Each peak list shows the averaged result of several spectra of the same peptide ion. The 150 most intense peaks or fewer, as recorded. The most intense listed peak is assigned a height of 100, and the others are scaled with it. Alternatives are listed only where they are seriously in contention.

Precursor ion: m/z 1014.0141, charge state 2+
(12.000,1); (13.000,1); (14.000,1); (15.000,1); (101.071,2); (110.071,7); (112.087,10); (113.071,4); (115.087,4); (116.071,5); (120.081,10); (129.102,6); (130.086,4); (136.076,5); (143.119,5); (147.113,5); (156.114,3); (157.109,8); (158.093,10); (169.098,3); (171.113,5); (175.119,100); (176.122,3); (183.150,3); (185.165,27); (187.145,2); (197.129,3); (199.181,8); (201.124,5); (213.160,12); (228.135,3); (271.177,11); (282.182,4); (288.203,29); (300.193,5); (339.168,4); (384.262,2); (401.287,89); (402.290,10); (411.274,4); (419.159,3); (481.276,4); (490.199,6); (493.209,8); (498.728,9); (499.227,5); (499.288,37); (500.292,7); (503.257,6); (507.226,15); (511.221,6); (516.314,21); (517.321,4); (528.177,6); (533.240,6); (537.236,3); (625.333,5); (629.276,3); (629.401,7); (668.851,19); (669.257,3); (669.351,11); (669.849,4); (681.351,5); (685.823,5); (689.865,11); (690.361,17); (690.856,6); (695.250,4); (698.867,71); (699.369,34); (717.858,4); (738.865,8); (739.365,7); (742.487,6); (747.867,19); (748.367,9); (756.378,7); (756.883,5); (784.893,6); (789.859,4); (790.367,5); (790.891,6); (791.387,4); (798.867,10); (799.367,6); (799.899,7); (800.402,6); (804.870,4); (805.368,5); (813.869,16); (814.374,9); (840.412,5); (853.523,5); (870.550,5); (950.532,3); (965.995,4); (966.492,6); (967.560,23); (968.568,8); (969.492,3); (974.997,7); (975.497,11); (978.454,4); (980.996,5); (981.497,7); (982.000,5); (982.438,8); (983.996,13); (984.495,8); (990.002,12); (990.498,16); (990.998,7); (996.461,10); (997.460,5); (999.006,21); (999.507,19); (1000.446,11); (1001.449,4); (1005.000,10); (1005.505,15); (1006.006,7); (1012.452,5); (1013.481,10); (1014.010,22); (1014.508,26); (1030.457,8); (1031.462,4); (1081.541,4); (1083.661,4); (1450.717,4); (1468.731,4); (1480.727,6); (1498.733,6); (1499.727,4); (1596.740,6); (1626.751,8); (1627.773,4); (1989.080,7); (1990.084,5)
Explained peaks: 175.12 -> y1; 288.20 -> y2; 401.29 -> y3; 516.31 -> y4; 629.40 -> y5; 742.49 -> y6; 870.55 -> y7; 1083.66 -> y9; 756.38 -> y12++; 799.90 -> y13++; 213.16 -> b2; 300.19 -> b3; 669.26 -> b6; 1626.75 -> b14; 157.11 -> y1-H2O; 158.09 -> y1-NH3; 271.18 -> y2-NH3; 384.26 -> y3-NH3; 499.29 -> y4-NH3; 853.52 -> y7-NH3; 967.56 -> y8-NH3; 747.87 -> y12-NH3++; 790.89 -> y13-H2O++; 282.18 -> b3-H2O; 185.17 -> a2; 1005.00 -> p-H2O++; 1005.51 -> p-NH3++; 1014.01 -> p++; 201.12 -> int(LS); 228.14 -> int(QV); 101.07 -> imm. Q; 112.09 -> imm. R-NH3; 120.08 -> imm. F; 176.12 -> y1 13C; 402.29 -> y3 13C; 500.29 -> y4-NH3 13C; 517.32 -> y4 13C; 748.37 -> y12-NH3++ 13C; 756.88 -> y12++ 13C; 791.39 -> y13-H2O++ 13C; 800.40 -> y13++ 13C; 968.57 -> y8-NH3 13C; 1006.01 -> p-NH3++ 13C; 1014.51 -> p++ 13C; 1627.77 -> b14 13C
Leading candidate: VLSESDFQVNQLLDILR, carrying a potassium ion in place of a proton (+37.956 Da) at an undetermined site
Assignment confidence: 99%
Next best: none found

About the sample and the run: Sample from Escherichia coli. Fragmentation used: HCD.